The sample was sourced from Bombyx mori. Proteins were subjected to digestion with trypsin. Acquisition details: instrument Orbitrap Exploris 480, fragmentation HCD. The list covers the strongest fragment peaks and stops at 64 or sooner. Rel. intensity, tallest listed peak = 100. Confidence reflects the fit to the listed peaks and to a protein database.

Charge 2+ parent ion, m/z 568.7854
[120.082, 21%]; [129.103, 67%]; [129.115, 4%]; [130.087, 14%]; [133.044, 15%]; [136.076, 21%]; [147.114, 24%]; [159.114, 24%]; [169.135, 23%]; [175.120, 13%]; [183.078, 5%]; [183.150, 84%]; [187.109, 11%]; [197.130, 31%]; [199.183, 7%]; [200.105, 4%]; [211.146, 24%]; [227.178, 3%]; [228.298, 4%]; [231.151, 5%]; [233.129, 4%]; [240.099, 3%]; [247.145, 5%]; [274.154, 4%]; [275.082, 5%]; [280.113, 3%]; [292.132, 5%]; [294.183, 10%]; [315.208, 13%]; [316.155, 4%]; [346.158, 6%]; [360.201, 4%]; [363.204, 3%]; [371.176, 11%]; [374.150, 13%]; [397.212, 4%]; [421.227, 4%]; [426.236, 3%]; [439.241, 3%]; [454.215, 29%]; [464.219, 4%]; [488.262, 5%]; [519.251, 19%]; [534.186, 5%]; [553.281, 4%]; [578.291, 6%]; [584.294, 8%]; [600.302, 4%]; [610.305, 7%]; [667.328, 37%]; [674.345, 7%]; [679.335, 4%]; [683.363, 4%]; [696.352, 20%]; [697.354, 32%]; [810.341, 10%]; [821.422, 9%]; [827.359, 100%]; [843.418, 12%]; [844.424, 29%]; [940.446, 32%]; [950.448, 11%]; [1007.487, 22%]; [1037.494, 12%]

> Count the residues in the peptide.
10 residues in total.

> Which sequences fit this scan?
1) VPIC(cam)GGVC(cam)FK	0.99

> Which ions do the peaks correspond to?
Imm-F at 120.082 | y1-H2O at 129.103 | y1-NH3 at 130.087 | Imm-C(cam) at 133.044 | y1 at 147.114 | a2 at 169.135 | int(PI-CO) at 183.150 | b2 at 197.130 | int(PI) at 211.146 | int(C(cam)GG) at 275.082 | y2 at 294.183 | int(PIC(cam)) at 371.176 | int(C(cam)GGV) at 374.150 | y3 at 454.215 | y9^2 at 519.251 | y4 at 553.281 | b6 at 584.294 | y5 at 610.305 | y6 at 667.328 | b7 at 683.363 | y7-NH3 at 810.341 | y7 at 827.359 | y8 at 940.446 | y9 at 1037.494

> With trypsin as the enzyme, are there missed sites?
No missed cleavages.

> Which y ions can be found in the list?
y1, y2, y3, y4, y5, y6, y7, y8 and y9.

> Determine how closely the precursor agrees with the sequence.
The calculated m/z is 568.7832, so the error is +3.9 ppm.